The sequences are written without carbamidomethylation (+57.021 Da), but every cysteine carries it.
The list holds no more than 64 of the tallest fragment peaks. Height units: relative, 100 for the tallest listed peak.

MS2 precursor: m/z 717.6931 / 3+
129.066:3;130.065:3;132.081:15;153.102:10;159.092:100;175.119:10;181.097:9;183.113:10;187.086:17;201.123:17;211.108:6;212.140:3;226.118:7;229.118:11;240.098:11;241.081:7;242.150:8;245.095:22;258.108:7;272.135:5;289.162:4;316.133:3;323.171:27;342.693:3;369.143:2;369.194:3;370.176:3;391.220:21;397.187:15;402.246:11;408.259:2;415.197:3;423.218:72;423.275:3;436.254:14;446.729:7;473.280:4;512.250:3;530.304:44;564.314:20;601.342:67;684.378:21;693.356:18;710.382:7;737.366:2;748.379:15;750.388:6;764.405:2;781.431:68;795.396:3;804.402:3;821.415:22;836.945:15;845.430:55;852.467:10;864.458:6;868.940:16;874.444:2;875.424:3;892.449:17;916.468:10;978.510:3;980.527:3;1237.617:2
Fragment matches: 129.07 int AG; 159.09 imm. W; 175.12 y1; 201.12 a2; 211.11 b2-H2O; 226.12 int PQ; 229.12 b2; 240.10 int QE-H2O; 242.15 int QL; 245.10 int PM(+15.99); 258.11 int QE; 272.14 y2-NH3; 289.16 y2; 316.13 int APM(+15.99); 323.17 int PPQ; 391.22 y8-CH4SO^2; 397.19 b3-H2O; 402.25 y3; 415.20 b3; 423.22 y8^2; 436.25 int PPQL; 473.28 y4; 512.25 b4; 530.30 y5; 564.31 int PPQLQ; 601.34 y6; 684.38 y7-CH4SO; 693.36 int PPQLQE; 737.37 b6; 748.38 y7; 781.43 y8-CH4SO; 836.95 y16-CH4SO^2; 845.43 y8; 852.47 y9-CH4SO; 868.94 y16^2; 916.47 y9; 978.51 b8; 980.53 y10-CH4SO
Likeliest peptide: EVWPPQLQEQAPM(+15.99)AGALNR 99%
Mods: oxidation on M13
Bonds covered: 14 of 18
Measured neutral mass: 2150.057 Da
Stretches of unproven order: E1-V2, P5-Q6, L7-Q8, E9-Q10

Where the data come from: The analysed material came from Homo sapiens. Frag. method: HCD.